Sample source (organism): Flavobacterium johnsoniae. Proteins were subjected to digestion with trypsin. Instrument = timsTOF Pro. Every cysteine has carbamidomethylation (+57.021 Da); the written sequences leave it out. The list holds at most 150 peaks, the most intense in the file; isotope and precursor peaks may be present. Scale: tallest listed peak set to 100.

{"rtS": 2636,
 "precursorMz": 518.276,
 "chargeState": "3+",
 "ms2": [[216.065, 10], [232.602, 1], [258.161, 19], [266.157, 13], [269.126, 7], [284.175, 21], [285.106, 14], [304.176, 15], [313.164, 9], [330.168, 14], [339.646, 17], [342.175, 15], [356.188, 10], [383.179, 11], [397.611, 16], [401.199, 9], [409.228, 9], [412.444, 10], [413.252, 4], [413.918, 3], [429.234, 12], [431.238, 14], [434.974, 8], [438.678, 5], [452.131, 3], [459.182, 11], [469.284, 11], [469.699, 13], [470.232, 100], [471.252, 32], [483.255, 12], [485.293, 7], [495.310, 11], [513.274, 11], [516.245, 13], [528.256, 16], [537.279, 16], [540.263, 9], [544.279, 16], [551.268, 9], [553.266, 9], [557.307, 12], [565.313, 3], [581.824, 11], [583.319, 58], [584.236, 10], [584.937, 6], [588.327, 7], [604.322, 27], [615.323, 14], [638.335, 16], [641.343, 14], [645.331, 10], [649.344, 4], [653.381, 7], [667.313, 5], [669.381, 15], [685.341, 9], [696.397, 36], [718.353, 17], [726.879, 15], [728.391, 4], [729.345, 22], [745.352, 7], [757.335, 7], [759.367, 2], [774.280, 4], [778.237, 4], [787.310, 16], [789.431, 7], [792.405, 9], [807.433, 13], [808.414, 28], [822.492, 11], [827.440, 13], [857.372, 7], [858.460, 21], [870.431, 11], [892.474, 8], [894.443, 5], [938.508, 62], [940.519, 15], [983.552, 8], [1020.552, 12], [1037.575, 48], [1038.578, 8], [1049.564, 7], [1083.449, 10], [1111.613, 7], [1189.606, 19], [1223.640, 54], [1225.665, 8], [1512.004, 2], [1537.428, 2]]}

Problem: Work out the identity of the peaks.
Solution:
470.232 y4
938.508 y8
583.319 y5
1223.640 y10
1037.575 y9
696.397 y6
729.345 b6
284.175 y2
528.256 int(WVNQ)
342.175 int(VNQ)
330.168 b3
615.323 b5
807.433 y7-NH3
516.245 b4
1020.552 y9-NH3
1038.578 y9 13C
565.313 y5-H2O

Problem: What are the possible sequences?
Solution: {"TDLWVNQLLGEHK": "near certain, 99%"}

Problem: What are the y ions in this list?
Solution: y2, y4, y5, y6, y8, y9 and y10.

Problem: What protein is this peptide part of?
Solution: TonB-dependent receptor (Fjoh_0545, A5FMJ2), residues 421 to 433.

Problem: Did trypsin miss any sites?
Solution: No, none.